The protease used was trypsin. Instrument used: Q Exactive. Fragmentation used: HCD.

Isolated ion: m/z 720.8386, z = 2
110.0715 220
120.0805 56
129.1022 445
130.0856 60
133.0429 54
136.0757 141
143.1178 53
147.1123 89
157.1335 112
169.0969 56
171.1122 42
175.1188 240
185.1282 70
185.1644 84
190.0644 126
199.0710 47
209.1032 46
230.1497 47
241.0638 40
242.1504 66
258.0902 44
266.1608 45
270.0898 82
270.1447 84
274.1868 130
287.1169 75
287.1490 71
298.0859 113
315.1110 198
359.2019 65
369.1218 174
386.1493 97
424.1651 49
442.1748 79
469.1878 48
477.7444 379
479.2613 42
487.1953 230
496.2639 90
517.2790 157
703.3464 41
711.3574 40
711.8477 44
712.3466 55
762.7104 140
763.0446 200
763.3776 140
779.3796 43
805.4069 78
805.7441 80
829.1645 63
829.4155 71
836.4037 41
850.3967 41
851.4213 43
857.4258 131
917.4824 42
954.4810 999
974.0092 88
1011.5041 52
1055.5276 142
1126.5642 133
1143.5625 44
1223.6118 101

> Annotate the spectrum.
mz,ion
175.1188,y1
274.1868,y2
857.4258,y8
954.4810,y9
477.7444,y9(2+)
1055.5276,y10
1126.5642,y11
1223.6118,y12
315.1110,b2
386.1493,b3
487.1953,b4
469.1878,b4-18
190.0644,a1
287.1169,a2
169.0969,PA internal
270.1447,PAT internal
133.0429,C(cam) immonium

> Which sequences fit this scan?
[Carbamidomethyl]-C[Carbamidomethyl]PATPPTC[Carbamidomethyl]APGVR (strong)

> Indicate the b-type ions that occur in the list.
b2, b3 and b4.

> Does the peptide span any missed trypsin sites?
The peptide contains none.

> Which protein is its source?
CCN family member 3 (CCN3, P48745), residues 43 to 55.